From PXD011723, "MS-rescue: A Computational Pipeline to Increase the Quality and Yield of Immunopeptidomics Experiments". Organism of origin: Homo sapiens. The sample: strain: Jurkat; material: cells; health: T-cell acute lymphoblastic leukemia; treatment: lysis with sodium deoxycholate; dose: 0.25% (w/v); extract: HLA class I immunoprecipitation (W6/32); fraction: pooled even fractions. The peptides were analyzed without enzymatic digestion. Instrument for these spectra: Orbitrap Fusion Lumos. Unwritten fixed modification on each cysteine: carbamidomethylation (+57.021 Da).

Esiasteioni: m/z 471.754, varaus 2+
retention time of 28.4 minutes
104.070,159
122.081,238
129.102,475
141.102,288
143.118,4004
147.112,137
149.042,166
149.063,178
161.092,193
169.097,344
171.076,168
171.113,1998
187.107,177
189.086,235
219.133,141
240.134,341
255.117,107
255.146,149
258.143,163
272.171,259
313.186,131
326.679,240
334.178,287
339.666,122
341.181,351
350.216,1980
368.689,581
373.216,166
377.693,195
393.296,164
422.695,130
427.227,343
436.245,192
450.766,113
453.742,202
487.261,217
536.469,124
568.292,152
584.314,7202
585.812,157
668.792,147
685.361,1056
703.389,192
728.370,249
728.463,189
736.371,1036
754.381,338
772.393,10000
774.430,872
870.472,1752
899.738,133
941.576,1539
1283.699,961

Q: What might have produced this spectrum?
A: AVSTPNTPR
How sure: near certain, 99%

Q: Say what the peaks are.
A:
772.393 y7
584.314 y5
143.118 a2
171.113 b2
685.361 y6
341.181 b4-H2O
169.097 internal VS-H2O
427.227 y8-H2O^2+
240.134 b3-H2O
754.381 y7-H2O
334.178 y6-H2O^2+
272.171 y2
189.086 internal ST
487.261 y4
377.693 y7-H2O^2+
161.092 internal ST-CO
187.107 internal VS
171.076 internal ST-H2O
373.216 y3
258.143 b3
255.146 y2-NH3

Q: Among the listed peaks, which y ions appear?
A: y2, y3, y4, y5, y6 and y7.